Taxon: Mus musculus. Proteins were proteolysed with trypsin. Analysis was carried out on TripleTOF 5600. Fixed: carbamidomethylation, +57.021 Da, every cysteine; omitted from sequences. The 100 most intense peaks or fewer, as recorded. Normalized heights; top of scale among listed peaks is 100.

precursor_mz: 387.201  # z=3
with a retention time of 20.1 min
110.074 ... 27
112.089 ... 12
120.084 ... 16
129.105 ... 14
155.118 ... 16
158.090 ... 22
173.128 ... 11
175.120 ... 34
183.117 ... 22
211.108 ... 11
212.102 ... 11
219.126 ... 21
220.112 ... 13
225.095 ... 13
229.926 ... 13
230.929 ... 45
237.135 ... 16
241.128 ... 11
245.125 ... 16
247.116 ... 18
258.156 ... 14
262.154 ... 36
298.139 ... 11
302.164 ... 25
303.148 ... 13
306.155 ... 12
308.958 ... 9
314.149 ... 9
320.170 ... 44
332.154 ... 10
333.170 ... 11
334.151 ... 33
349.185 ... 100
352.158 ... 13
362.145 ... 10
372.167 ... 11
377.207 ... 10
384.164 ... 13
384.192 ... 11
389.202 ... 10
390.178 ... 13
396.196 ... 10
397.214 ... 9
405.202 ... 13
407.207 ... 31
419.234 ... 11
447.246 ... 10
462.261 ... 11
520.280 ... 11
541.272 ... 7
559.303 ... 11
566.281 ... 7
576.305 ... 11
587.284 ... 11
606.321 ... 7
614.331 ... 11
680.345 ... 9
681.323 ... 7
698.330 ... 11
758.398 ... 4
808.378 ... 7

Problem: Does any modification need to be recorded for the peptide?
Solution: Yep: oxidation on M1.

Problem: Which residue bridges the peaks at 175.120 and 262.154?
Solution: Gap: 87.034 | Match: serine (S) | Residue mass: 87.032

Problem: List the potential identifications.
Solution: M[Oxidation]VHSINLSSR
Assignment confidence: very strong
Other candidates: none close

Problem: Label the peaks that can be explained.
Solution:
y1	175.120
y2	262.154
y3	349.185
y4	462.261
y5	576.305
b2	247.116
b3	384.164
b6	698.330
y1-NH3	158.090
y2-NH3	245.125
y3-NH3	332.154
b3-CH4SO	320.170
b4-CH4SO	407.207
b5-H2O	566.281
b7-H2O++	397.214
H immonium	110.074
R-NH3 immonium	112.089